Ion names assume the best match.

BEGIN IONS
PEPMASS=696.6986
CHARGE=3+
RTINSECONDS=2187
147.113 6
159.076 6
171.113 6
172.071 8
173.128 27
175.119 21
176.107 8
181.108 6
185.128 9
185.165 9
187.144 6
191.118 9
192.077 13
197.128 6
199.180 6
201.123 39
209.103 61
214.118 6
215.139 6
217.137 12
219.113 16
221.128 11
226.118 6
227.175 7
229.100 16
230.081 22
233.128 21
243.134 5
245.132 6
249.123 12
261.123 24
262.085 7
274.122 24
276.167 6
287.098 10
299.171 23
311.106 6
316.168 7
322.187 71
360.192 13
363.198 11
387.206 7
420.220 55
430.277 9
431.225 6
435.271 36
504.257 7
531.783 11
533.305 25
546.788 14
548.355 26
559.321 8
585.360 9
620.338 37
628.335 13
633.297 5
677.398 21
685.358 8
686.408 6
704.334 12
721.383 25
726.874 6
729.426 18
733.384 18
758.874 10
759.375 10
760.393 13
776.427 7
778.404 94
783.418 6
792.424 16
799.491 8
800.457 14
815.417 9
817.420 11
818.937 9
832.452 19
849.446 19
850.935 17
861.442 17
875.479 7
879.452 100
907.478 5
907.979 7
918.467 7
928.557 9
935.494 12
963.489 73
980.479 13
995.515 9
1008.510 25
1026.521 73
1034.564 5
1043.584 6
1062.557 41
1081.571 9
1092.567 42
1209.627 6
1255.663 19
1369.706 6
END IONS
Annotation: 159.076 [int(TG)], 171.113 [int(IG)], 172.071 [int(GN)], 173.128 [int(SI-CO)], 175.119 [y1], 181.108 [a2], 199.180 [int(LI-CO)], 201.123 [int(SI)], 209.103 [b2], 214.118 [int(NV)], 215.139 [int(LE-CO)], 221.128 [int(FT-CO)], 227.175 [int(LI)], 243.134 [int(LE)], 249.123 [int(FT)], 276.167 [y2], 287.098 [int(DGN)], 322.187 [b3], 363.198 [y3], 420.220 [y4], 431.225 [y9-H2O^2+], 435.271 [b4], 531.783 [b10^2+], 533.305 [y5], 548.355 [b5], 620.338 [y6], 677.398 [b6], 721.383 [y7], 760.393 [y8-H2O], 778.404 [y8], 792.424 [b7], 849.446 [b8], 861.442 [y9-H2O], 879.452 [y9], 935.494 [a9], 963.489 [b9], 1008.510 [y10-H2O], 1026.521 [y10], 1034.564 [a10], 1062.557 [b10], 1209.627 [b11]
Best match: AHLILEDGNVFTGTSIGSTR, probability 99%
Modified residues: none | Chemical formula: C90H146N26O31 | Calculated monoisotopic mass: 2087.0647 Da | Error: +4.4 ppm | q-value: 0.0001 | Order not fixed by the main ion series: A1-H2
Likely co-fragmented peptide: AAMLAIM[Oxidation]NPDDKAGLEAALR, 3+, precursor 696.36. Ions: 274.122 [b3], 387.206 [b4], 430.277 [y4], 559.321 [y5], 729.426 [y7], 800.457 [y8], 928.557 [y9], 1043.584 [y10], 1255.663 [y12], 1369.706 [y13]

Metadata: Species sampled: Roseburia intestinalis L1-82. Sample details: strain: L1-82; genome: PRJNA30005; medium: YCFA with 0.5% glucose; time: mid-exponential phase. The proteins had been digested by trypsin. Acquisition: HCD on Q Exactive.